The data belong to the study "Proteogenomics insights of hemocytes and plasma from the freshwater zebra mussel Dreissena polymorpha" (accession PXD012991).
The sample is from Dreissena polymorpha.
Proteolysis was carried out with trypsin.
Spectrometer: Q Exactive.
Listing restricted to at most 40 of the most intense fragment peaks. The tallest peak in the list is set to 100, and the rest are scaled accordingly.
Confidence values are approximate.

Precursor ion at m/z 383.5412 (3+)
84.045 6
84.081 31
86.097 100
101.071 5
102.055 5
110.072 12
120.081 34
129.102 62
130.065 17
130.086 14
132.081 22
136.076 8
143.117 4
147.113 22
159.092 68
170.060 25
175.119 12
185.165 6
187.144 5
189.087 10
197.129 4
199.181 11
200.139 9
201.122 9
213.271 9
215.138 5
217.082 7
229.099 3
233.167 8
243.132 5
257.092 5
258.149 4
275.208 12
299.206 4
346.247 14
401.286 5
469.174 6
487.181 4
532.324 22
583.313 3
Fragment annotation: 147.113 -> y1 +K, 275.208 -> y2 +K, 346.247 -> y3 +A, 532.324 -> y4 +W, 129.102 -> y1-H2O, 130.086 -> y1-NH3, 258.149 -> y4-NH3++, 187.144 -> internal TI-CO, 189.087 -> internal SE-CO, 197.129 -> internal TI-H2O, 200.139 -> internal AK, 215.138 -> internal TI, 217.082 -> internal SE, 84.045 -> immonium E-H2O, 84.081 -> immonium K-NH3, 86.097 -> immonium L/I, 102.055 -> immonium E, 159.092 -> immonium W
Call: WSETIWAKK
How sure: 0.99
Chemical formula: C55H81N13O14 | Calculated monoisotopic mass: 1147.6026 Da | Mass error: -0.7 ppm | Cleavages seen: 4 of 8 | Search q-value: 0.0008